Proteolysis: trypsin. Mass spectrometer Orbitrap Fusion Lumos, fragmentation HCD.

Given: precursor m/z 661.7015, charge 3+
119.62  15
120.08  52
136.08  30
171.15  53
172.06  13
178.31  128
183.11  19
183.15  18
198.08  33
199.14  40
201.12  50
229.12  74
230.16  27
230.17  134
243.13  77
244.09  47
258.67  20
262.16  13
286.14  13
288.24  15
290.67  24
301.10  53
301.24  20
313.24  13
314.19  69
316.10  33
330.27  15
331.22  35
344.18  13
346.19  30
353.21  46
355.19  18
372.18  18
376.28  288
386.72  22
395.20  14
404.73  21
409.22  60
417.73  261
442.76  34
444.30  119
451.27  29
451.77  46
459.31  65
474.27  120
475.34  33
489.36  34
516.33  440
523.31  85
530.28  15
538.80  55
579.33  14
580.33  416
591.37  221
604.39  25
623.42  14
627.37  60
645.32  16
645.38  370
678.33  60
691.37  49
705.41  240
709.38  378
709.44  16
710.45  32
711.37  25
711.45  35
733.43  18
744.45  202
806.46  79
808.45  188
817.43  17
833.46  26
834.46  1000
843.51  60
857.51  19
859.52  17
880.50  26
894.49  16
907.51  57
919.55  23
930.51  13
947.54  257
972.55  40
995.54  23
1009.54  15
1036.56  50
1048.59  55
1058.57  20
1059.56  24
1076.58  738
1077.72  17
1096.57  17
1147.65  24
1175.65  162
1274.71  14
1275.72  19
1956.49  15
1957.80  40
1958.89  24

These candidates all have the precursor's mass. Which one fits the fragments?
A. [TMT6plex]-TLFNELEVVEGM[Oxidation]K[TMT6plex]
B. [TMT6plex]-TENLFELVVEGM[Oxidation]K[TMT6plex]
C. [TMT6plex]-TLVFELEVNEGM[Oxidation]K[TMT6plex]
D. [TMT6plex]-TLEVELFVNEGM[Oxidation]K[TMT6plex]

A fits best.

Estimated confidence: near certain, 99%
Ions assigned: imm F (120.08); int VV-CO (171.15); int VV (199.14); int EV-CO (201.12); int EV (229.12); y2-CH4SO^2 (230.16); cleaved tag (230.17); int EL (243.13); int NE (244.09); y3-CH4SO^2 (258.67); y2^2 (262.16); int VEG (286.14); y3^2 (290.67); b1 (331.22); y4-H2O^2 (346.19); y4^2 (355.19); int ELE (372.18); y1 (376.28); y5^2 (404.73); b2 (444.30); y2-CH4SO (459.31); y3-CH4SO (516.33); y2 (523.31); y3 (580.33); b3 (591.37); y4-CH4SO (645.38); y4-H2O (691.37); b4 (705.41); y4 (709.38); y5-CH4SO (744.45); a5 (806.46); y5 (808.45); b5-NH3 (817.43); b5 (834.46); y6-CH4SO (843.51); y6 (907.51); a6 (919.55); b6-NH3 (930.51); b6 (947.54); y7-CH4SO (972.55); y7 (1036.56); a7 (1048.59); b7-H2O (1058.57); b7-NH3 (1059.56); b7 (1076.58); a8 (1147.65); b8 (1175.65); b9 (1274.71); b9 13C (1275.72)